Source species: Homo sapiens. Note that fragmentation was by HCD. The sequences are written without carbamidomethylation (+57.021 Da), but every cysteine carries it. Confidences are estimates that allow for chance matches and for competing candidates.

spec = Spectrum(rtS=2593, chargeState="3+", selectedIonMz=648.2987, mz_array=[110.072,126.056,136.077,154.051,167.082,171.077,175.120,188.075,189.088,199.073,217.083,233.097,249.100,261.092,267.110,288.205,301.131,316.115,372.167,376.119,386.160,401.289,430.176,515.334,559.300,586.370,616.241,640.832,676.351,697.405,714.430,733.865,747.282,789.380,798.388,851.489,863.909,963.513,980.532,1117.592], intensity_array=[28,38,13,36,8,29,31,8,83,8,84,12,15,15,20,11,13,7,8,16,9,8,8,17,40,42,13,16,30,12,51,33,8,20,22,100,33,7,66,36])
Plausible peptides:
#1 SEMEDAYHEHQANLLR: 99%
Modified residues: none
Chemical formula: C81H123N25O29S
Theoretical neutral mass: 1941.8639 Da
Mass error: +5.3 ppm
Taxon: Homo sapiens
Observed mass: 1941.874 Da
Residues the ladder does not order: S1-E2
Peak assignments:
110.072  immonium H
136.077  immonium Y
175.120  y1
189.088  a2
199.073  b2-H2O
217.083  b2
233.097  int(EM-CO)
249.100  int(HE-H2O)
261.092  int(EM)
267.110  int(HE)
288.205  y2
301.131  int(YH)
316.115  int(EDA)
372.167  int(AYH)
376.119  int(MED)
401.289  y3
430.176  int(YHE)
515.334  y4
559.300  y9²⁺
586.370  y5
640.832  y10²⁺
676.351  y11²⁺
697.405  y6-NH3
714.430  y6
733.865  y12²⁺
789.380  y13-H2O²⁺
798.388  y13²⁺
851.489  y7
863.909  y14²⁺
963.513  y8-NH3
980.532  y8
1117.592  y9